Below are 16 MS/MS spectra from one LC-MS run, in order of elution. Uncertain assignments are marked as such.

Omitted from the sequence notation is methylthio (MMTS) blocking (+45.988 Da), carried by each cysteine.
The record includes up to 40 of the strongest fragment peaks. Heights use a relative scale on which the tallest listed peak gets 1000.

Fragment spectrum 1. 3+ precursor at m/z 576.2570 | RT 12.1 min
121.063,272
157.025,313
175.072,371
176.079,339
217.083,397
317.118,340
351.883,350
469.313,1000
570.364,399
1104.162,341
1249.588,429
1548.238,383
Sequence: SSESSDSSDSSTTPPKK
ID confidence: 0.90
Precursor mass error: -2.8 ppm; Cleavages seen: 4 of 16; Precursor neutral mass: 1725.749 Da
Fragment matches:
175.072  b2
217.083  int(SE)
469.313  y4
570.364  y5
1249.588  y12

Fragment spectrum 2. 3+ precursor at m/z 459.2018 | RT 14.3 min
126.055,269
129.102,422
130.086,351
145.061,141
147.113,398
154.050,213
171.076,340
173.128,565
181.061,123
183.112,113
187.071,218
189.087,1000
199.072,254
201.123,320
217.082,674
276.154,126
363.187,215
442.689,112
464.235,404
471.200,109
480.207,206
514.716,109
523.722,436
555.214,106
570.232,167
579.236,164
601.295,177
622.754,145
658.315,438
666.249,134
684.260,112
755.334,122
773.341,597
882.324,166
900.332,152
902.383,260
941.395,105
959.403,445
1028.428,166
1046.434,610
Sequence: no peptide assigned
Precursor neutral mass: 1374.584 Da

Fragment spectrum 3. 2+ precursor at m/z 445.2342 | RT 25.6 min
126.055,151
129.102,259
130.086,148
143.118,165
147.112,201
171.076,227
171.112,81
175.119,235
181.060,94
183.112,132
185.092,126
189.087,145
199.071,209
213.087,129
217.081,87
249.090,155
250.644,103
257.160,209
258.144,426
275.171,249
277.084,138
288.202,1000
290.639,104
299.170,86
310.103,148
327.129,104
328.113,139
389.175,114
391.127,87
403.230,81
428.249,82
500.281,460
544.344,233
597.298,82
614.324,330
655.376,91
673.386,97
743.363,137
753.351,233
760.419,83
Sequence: ESEVGIQK
ID confidence: 0.95
Precursor mass error: -1.6 ppm; Cleavages seen: 5 of 7; Precursor neutral mass: 888.454 Da
Fragment matches:
129.102  y1-18
130.086  y1-17
147.112  y1
189.087  a2
199.071  b2-18
217.081  b2
257.160  y2-18
258.144  y2-17
275.171  y2
299.170  int(GIQ)
328.113  b3-18
428.249  y4-17
544.344  y5
655.376  y6-18
673.386  y6
760.419  y7
Probably mixed in: M(ox)ENPDLR (2+, m/z 445.70): y1 175.119, b2 277.084, y2 288.202, b3 391.127, y3 403.230, y4 500.281, y5 614.324, y6 743.363

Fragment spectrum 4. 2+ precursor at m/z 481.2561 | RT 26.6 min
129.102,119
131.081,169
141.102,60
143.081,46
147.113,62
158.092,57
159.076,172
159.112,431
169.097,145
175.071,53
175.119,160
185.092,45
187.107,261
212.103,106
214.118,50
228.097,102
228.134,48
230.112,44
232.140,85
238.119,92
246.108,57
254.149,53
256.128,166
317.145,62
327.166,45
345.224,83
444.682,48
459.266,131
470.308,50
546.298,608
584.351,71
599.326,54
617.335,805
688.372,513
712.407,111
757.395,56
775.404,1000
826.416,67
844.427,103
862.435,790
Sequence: not identified
Precursor neutral mass: 960.498 Da

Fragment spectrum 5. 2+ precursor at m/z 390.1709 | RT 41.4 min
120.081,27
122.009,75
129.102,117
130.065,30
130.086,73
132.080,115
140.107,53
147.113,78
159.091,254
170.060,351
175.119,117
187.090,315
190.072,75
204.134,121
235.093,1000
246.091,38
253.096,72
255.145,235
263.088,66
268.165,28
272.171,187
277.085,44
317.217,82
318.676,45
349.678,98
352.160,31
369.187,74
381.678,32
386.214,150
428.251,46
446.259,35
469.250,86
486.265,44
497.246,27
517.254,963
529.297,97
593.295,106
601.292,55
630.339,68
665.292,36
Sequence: no reliable match
Precursor neutral mass: 778.327 Da

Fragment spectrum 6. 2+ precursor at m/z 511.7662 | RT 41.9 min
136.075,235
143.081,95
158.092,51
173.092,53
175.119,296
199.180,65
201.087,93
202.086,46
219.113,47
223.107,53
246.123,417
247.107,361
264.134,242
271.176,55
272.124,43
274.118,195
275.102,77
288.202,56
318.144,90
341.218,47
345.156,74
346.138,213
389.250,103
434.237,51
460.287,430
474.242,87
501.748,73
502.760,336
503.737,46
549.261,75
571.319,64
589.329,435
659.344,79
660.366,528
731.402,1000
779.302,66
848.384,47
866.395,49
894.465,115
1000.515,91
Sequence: no peptide assigned
Precursor neutral mass: 1021.518 Da

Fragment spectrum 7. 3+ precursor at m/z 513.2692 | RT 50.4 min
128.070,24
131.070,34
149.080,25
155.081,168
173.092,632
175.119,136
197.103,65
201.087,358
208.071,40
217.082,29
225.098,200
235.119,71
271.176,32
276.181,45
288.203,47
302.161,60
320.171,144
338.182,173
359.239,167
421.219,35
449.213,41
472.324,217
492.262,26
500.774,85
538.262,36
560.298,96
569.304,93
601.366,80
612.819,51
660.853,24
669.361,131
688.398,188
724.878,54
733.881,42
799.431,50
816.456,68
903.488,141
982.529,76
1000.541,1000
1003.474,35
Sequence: no peptide assigned
Precursor neutral mass: 1536.786 Da

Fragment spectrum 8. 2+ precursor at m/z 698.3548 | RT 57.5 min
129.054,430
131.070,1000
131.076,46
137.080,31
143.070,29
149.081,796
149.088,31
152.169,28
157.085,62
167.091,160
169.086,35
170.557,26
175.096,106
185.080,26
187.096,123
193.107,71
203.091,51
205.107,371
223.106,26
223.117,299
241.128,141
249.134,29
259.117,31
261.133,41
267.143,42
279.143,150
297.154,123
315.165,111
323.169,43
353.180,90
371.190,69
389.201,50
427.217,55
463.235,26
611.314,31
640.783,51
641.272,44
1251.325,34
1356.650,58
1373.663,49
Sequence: no peptide assigned
Precursor neutral mass: 1394.695 Da

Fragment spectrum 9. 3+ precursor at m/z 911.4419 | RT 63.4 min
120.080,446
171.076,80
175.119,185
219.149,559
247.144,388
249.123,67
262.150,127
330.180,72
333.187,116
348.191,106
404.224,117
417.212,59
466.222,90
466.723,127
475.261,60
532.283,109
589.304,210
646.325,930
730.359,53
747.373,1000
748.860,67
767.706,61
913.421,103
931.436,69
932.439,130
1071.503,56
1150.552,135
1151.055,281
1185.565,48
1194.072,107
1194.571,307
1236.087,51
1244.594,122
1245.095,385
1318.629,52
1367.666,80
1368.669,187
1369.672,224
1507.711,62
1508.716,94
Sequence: not identified
Precursor neutral mass: 2731.304 Da

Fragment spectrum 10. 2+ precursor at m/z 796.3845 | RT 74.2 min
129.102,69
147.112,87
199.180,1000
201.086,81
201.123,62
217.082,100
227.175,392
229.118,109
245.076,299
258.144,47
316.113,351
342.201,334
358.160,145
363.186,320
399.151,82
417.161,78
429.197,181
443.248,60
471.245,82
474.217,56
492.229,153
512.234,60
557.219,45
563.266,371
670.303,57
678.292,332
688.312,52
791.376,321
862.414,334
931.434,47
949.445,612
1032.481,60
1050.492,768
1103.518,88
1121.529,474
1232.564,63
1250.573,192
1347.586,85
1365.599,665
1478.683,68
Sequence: no peptide assigned
Precursor neutral mass: 1590.754 Da

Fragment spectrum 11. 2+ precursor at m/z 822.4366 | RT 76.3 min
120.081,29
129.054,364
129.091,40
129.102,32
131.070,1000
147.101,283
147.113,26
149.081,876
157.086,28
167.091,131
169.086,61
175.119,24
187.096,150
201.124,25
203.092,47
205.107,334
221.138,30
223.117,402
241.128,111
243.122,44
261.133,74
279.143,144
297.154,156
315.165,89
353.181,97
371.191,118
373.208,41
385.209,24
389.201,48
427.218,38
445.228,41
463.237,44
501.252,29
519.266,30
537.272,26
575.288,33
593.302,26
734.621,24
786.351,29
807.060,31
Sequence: no reliable match
Precursor neutral mass: 1642.859 Da

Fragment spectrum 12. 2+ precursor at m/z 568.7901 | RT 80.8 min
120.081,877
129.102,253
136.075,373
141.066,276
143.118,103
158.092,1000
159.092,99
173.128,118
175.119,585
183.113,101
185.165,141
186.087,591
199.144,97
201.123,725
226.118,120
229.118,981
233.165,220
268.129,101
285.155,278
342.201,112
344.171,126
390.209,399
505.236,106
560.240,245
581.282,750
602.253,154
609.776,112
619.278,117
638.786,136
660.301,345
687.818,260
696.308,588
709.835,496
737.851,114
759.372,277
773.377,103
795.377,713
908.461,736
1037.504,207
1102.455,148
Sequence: VEIVDGYWR
ID confidence: 0.95
Precursor mass error: -0.5 ppm; Cleavages seen: 6 of 8; Precursor neutral mass: 1135.566 Da
Fragment matches:
136.075  Y immonium
158.092  y1-17
159.092  W immonium
175.119  y1
201.123  a2
229.118  b2
342.201  b3
344.171  y2-17
581.282  y4
696.308  y5
795.377  y6
908.461  y7
1037.504  y8

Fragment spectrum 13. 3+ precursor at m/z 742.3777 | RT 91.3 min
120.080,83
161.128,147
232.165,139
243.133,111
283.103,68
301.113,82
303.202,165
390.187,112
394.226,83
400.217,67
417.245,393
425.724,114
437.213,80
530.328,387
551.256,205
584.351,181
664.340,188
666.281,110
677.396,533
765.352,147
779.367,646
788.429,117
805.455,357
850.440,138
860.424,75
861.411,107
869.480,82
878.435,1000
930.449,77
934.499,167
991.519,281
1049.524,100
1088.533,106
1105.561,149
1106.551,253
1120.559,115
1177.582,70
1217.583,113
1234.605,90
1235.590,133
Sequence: QDHVDAVLGLM(ox)DRLGHPAHK
ID confidence: 0.80
Close rivals: something unlisted (0.20)
Precursor neutral mass: 2224.111 Da
Fragment matches:
666.281  b6
765.352  b7
850.440  a8
860.424  b8-18
861.411  b8-17
878.435  b8
991.519  y18^2+
1177.582  y10

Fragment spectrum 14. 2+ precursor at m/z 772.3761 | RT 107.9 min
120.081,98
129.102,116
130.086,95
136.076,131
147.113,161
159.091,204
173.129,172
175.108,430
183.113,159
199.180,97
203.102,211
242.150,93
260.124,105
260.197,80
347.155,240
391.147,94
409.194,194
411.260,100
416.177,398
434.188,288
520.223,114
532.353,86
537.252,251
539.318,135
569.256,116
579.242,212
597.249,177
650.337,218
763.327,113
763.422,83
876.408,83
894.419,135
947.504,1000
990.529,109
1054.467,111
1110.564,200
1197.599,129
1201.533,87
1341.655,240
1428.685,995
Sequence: unidentified
Precursor neutral mass: 1542.738 Da

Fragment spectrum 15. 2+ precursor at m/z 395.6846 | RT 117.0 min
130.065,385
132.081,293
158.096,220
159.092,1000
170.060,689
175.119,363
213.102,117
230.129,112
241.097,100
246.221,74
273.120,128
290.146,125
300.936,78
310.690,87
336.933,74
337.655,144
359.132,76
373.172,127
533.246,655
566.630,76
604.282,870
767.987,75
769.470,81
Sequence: no reliable match
Precursor neutral mass: 789.355 Da

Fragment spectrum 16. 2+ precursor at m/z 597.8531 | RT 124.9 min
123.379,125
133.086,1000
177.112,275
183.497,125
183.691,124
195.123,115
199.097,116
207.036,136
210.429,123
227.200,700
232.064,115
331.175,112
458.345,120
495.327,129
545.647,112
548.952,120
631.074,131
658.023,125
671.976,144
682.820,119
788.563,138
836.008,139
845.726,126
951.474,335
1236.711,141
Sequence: not identified
Precursor neutral mass: 1193.692 Da

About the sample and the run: Biological source: Marchantia polymorpha. The sample was digested using trypsin. Instrument: Orbitrap Exploris 480 (fragmentation by HCD).